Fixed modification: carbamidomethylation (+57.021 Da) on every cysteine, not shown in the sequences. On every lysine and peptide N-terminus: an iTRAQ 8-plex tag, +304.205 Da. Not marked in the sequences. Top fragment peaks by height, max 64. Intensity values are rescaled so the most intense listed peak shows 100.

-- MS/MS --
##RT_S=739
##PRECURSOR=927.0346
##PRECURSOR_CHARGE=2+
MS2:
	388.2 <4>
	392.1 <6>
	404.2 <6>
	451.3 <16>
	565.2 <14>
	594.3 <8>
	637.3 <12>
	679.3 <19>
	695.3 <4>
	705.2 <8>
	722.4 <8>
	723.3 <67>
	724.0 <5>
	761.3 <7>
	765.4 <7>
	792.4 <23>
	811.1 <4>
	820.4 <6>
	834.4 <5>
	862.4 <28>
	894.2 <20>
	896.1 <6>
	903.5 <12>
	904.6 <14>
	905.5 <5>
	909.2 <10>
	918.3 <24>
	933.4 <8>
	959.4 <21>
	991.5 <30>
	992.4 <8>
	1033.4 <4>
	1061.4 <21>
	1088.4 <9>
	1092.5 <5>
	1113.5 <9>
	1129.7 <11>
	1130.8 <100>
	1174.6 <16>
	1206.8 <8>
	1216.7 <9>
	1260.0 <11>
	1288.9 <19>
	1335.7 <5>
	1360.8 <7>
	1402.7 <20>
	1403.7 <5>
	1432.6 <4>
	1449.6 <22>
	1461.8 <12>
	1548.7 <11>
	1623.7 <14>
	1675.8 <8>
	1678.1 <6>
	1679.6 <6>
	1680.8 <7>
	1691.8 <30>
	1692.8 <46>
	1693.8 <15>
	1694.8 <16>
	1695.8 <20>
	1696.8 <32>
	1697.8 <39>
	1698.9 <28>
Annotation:
mz,ion
392.1,b1
451.3,y1
565.2,y2
594.3,b3
679.3,y3
695.3,a4
705.2,b4-H2O
722.4,y10-H2O 2+
723.3,b4
792.4,y4
820.4,b5
903.5,y5-NH3
933.4,b6
1061.4,b7
1113.5,y7-NH3
1130.8,y7
1174.6,b8
1360.8,y9
1402.7,b10
1403.7,b10 isotope
1461.8,y10
Ranking: {"STTEPIQLNNK": "99%"}
Chemical formula: C66[13C]14H137N21[15N]2O26; Theoretical neutral mass: 1852.0516 Da; Backbone bonds with an ion: 10 of 10; Measured neutral mass: 1852.055 Da

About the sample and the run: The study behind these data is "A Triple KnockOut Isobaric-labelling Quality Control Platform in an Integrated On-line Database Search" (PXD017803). The sample was taken from Saccharomyces cerevisiae. The study presents a quality control platform for isobaric-tag (TMTpro) quantification built on a Triple Knock-Out yeast digest standard, in which knockout channels reveal ratio compression from ion interference. Labelled standard digests are acquired with different acquisition methods to compare interference and instrument performance. Digested with trypsin. Peptide fragmentation: CID. Fragment m/z values are accurate only to about 0.5.